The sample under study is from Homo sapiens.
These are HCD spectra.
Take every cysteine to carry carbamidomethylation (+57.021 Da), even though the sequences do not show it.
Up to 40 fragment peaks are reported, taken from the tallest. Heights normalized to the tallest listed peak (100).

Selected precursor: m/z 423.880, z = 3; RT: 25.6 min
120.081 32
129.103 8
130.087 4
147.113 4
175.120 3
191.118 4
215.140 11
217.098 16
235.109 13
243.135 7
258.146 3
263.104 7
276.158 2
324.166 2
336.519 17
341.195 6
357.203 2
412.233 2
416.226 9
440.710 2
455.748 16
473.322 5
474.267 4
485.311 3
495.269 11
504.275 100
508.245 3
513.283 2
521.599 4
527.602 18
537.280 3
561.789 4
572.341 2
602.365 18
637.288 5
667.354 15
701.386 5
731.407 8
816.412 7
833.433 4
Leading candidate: FDPSRPGPPSGR
Estimated confidence: 90%
Modified residues: none
Share of listed intensity explained: 60%
Cleavages seen: 8 of 11
Source protein: Lipolysis-stimulated lipoprotein receptor (LSR, Q86X29)
Observed mass: 1268.618 Da
Assignments:
imm(F)	120.081
y1	175.120
a2	235.109
b2	263.104
y10^3+	336.519
int(PSR)	341.195
y8^2+	412.233
y4	416.226
y9^2+	455.748
y5-18	495.269
y10^2+	504.275
y5	513.283
y11^2+	561.789
y7	667.354